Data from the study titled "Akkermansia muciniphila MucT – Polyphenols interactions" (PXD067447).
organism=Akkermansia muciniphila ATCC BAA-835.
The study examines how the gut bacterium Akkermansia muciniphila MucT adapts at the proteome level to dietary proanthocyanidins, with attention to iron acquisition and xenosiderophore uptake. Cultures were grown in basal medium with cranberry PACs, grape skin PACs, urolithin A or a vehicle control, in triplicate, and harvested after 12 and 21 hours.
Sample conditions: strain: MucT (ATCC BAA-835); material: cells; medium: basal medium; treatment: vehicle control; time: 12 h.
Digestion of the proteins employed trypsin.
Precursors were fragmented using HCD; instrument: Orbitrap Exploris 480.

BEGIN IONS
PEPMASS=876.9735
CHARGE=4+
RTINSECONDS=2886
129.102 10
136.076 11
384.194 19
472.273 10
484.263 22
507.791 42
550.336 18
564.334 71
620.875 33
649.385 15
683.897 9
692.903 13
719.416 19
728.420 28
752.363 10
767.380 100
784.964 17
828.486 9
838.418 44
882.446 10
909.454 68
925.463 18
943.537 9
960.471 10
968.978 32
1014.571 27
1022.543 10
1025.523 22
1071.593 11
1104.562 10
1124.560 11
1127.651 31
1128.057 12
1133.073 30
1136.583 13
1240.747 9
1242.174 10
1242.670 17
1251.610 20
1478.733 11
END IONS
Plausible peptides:
* YKDRPGIIALIGSALSSNGINIDNIAAPADHATR 0.99
Molecular formula: C152H250N46O49; Theoretical neutral mass: 3503.8485 Da; Mass error: +4.7 ppm; Cleavages seen: 17 of 33; Observed mass: 3503.865 Da; Residues the ladder does not order: Y1-I8, S17-I20, N21-I22, P28-D30, H31-R34
Fragment matches: 484.26 y4+, 767.38 y7+, 384.19 y7++, 838.42 y8+, 909.45 y9+, 1022.54 y10+, 1136.58 y11+, 1251.61 y12+, 1478.73 y14+, 925.46 y18++, 968.98 y19++, 1025.52 y20++, 1104.56 y22++, 1133.07 y23++, 943.54 b8+, 472.27 b8++, 1014.57 b9+, 507.79 b9++, 1127.65 b10+, 564.33 b10++, 1240.75 b11+, 620.88 b11++, 649.39 b12++, 692.90 b13++, 728.42 b14++, 784.96 b15++, 828.49 b16++, 1242.17 b24++, 960.47 y19-NH3++, 1124.56 y23-NH3++, 683.90 b13-H2O++, 719.42 b14-H2O++, 136.08 immonium Y, 1242.67 b24++ 13C